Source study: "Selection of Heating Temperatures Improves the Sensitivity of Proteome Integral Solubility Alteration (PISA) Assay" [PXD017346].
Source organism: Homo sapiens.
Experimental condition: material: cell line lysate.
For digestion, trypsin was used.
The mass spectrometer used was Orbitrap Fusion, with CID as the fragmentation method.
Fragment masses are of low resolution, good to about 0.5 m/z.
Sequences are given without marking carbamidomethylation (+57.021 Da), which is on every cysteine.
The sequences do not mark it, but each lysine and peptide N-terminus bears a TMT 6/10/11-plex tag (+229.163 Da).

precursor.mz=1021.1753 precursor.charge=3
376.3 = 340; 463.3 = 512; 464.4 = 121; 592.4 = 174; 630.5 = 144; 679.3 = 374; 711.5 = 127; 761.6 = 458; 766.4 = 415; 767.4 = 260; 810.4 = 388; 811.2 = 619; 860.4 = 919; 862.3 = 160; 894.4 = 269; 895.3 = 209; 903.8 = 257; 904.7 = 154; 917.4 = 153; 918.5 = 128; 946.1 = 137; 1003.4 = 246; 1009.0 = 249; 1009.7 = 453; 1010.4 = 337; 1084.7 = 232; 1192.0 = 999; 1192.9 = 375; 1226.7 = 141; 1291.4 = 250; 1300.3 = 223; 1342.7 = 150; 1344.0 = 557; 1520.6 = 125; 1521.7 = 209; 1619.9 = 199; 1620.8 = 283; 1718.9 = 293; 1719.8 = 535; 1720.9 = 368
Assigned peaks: -
Top candidate: not identified